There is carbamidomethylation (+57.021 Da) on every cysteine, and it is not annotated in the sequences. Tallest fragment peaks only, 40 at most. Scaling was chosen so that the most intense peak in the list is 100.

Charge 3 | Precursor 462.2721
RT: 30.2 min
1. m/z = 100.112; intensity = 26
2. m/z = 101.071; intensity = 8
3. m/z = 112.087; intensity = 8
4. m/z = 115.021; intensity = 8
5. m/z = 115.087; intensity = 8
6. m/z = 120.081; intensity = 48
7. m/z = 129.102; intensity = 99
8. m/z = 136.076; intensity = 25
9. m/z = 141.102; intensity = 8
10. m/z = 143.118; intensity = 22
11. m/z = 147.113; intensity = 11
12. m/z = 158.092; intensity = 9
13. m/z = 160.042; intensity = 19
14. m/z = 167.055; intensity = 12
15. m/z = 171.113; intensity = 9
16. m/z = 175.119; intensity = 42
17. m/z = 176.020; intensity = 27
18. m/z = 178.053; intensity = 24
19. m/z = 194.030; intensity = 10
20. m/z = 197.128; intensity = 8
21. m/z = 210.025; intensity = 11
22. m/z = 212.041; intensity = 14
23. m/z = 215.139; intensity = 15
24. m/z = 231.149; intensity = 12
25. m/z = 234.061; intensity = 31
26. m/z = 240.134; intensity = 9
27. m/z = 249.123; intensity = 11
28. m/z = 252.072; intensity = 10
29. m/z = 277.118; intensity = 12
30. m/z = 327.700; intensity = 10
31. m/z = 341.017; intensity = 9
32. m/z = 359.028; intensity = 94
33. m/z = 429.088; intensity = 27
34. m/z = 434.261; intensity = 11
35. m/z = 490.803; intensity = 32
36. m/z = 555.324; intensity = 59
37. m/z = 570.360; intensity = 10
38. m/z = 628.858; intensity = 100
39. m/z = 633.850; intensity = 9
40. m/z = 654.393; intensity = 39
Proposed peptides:
- KFELGRPPALTR [99%]
Molecular formula: C63H105N19O16
Calculated mass: 1383.7987 Da
Explained intensity: 38%
Backbone bonds with an ion: 6 of 11
Protein: 40S ribosomal protein S8 (BOX15_Mlig003328g1, A0A267G1U1)
Species: Macrostomum lignano
Fragment assignments:
Imm-R-NH3: 112.087
Imm-F: 120.081
y_1-NH3: 158.092
y_1: 175.119
y_6++: 327.700
y_8++: 434.261
y_9++: 490.803
b_10++: 555.324
y_11++: 628.858
y_6: 654.393

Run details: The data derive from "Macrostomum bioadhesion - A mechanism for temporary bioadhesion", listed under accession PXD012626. Organism: Macrostomum lignano. Sample conditions: strain: DV1; material: adhesive footprints. Peptides were produced with trypsin as the protease. Fragmentation by HCD; spectra measured on Q Exactive.